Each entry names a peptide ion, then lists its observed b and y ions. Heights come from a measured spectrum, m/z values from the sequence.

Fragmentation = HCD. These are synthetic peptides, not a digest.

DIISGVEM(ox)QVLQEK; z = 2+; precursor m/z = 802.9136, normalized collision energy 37
[1376.709,20] y12+
[1263.625,110] y11+
[1176.593,70] y10+
[1119.571,30] y9+
[1020.503,130] y8+
[989.461,10] b9+
[891.460,90] y7+
[861.402,20] b8+
[745.400,20] y13++
[744.425,110] y6+
[714.367,10] b7+
[632.316,20] y11++
[616.366,220] y5+
[585.324,20] b6+
[517.298,549] y4+
[486.256,20] b5+
[429.234,50] b4+
[404.214,250] y3+
[342.202,150] b3+
[276.155,200] y2+
[229.118,999] b2+
[147.113,110] y1+

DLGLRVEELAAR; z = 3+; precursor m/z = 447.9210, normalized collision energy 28
[912.479,10] b8+
[557.322,999] y10++
[555.325,10] b5+
[548.803,10] b10++
[528.812,40] y9++
[472.270,30] y8++
[430.277,20] y4+
[317.193,30] y3+
[229.118,50] b2+
[175.119,20] y1+

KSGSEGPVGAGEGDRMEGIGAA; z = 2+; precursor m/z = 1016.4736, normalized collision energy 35
[1543.717,110] y17+
[1486.695,180] y16+
[1389.643,100] y15+
[1290.574,999] y14+
[1233.553,270] y13+
[1228.544,60] b14+
[1162.516,629] y12+
[1105.494,100] y11+
[1056.496,90] b12+
[976.452,500] y10+
[971.950,190] b21++
[936.431,100] b20++
[927.453,120] b11+
[919.430,70] y9+
[907.921,170] b19++
[870.432,170] b10+
[851.378,160] b18++
[822.868,200] b17++
[804.403,779] y8+
[799.394,90] b9+
[758.346,30] b16++
[743.851,40] y16++
[742.373,360] b8+
[692.826,40] b15++
[648.302,20] y7+
[643.305,100] b7+
[546.252,290] b6+
[489.230,360] b5+
[360.188,90] b4+
[331.198,20] y4+
[273.156,160] b3+
[218.114,70] y3+
[216.134,150] b2+
[161.092,40] y2+

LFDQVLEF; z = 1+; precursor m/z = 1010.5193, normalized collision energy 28
[845.440,160] b7+
[716.398,260] b6+
[635.340,30] y5+
[603.314,999] b5+
[504.245,809] b4+
[408.213,30] y3+
[376.187,360] b3+
[295.129,30] y2+
[261.160,350] b2+

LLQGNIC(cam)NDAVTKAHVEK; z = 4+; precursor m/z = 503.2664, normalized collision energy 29
[1097.595,20] y10+
[982.568,30] y9+
[911.531,70] y8+
[892.441,20] y16++
[828.412,110] y15++
[812.462,210] y7+
[799.901,30] y14++
[799.413,20] b7+
[742.880,130] y13++
[711.415,80] y6+
[686.338,999] y12++
[639.382,150] b6+
[632.991,50] y17+++
[606.323,739] y11++
[595.297,90] y16+++
[583.320,160] y5+
[549.301,230] y10++
[533.603,20] y14+++
[526.298,250] b5+
[512.283,60] y4+
[495.589,100] y13+++
[491.788,320] y9++
[457.894,110] y12+++
[456.269,140] y8++
[412.255,20] b4+
[406.735,130] y7++
[404.551,20] y11+++
[375.224,60] y3+
[355.234,60] b3+
[276.155,90] y2+
[227.175,190] b2+
[147.113,140] y1+

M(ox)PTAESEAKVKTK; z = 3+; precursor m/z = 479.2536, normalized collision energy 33
[1191.658,70] y11+
[1090.610,160] y10+
[1019.573,130] y9+
[890.531,270] y8+
[833.335,30] b8+
[803.499,110] y7+
[762.297,50] b7+
[674.456,380] y6+
[644.859,999] y12++
[633.255,60] b6+
[603.419,270] y5+
[596.333,819] y11++
[546.223,80] b5+
[545.809,490] y10++
[510.290,549] y9++
[475.324,649] y4+
[445.769,839] y8++
[402.253,60] y7++
[376.255,320] y3+
[346.143,70] b3+
[337.732,989] y6++
[302.213,120] y5++
[248.160,500] y2+
[245.095,490] b2+
[147.113,270] y1+

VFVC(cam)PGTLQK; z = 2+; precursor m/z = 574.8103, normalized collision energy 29
[1049.545,70] y9+
[902.476,579] y8+
[803.408,599] y7+
[643.377,999] y6+
[546.325,50] y5+
[525.276,40] y9++
[506.243,20] b4+
[451.742,10] y8++
[402.208,150] y7++
[388.255,40] y3+
[346.213,100] b3+
[322.192,20] y6++
[275.171,40] y2+
[247.144,749] b2+
[147.113,40] y1+

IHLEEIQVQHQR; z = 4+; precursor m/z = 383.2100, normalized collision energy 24
[735.404,82] b6+
[667.363,163] y5+
[622.320,999] b5+
[568.295,632] y4+
[493.277,530] b4+
[454.757,224] y7++
[440.236,632] y3+
[398.215,632] y6++
[364.234,428] b3+
[334.185,530] y5++
[303.178,367] y2+
[284.651,122] y4++
[251.150,693] b2+
[220.622,122] y3++
[175.119,265] y1+
[147.417,82] y3+++

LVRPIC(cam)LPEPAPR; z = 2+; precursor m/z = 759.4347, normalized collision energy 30
[1246.698,140] b11+
[1149.609,440] y10+
[1078.608,779] b9+
[939.472,60] y8+
[852.512,60] b7+
[666.357,100] y6+
[653.358,30] y11++
[575.308,60] y10++
[440.262,999] y4+
[369.261,280] b3+
[272.172,80] y2+
[213.160,60] b2+
[175.119,100] y1+

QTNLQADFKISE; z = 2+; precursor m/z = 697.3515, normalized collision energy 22
[1265.637,50] y11+
[1246.643,30] b11+
[1164.589,340] y10+
[1159.611,270] b10+
[1050.547,170] y9+
[1046.526,140] b9+
[937.463,649] y8+
[918.432,120] b8+
[809.404,999] y7+
[771.363,130] b7+
[738.367,500] y6+
[656.336,120] b6+
[633.322,40] y11++
[623.825,420] b11++
[623.340,350] y5+
[585.299,230] b5+
[582.798,70] y10++
[580.309,440] b10++
[525.777,30] y9++
[523.767,70] b9++
[476.271,340] y4+
[469.235,40] y8++
[457.241,360] b4+
[348.177,220] y3+
[344.156,120] b3+
[235.092,819] y2+
[230.114,330] b2+
[148.060,170] y1+

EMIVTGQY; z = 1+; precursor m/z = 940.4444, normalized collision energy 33
[759.371,20] b7+
[680.361,10] y6+
[631.312,30] b6+
[574.291,60] b5+
[567.277,60] y5+
[473.243,140] b4+
[468.209,130] y4+
[374.174,699] b3+
[367.161,70] y3+
[310.140,140] y2+
[261.090,999] b2+
[182.081,20] y1+

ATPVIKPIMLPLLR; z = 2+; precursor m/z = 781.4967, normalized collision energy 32
[1389.901,30] y12+
[1292.849,20] y11+
[1193.780,110] y10+
[1080.696,240] y9+
[952.601,999] y8+
[855.548,30] y7+
[745.978,20] y13++
[742.464,40] y6+
[695.454,250] y12++
[611.424,20] y5+
[597.394,20] y10++
[540.852,90] y9++
[498.340,50] y4+
[482.297,70] b5+
[476.804,40] y8++
[369.213,210] b4+
[270.145,50] b3+
[175.119,50] y1+
[173.092,30] b2+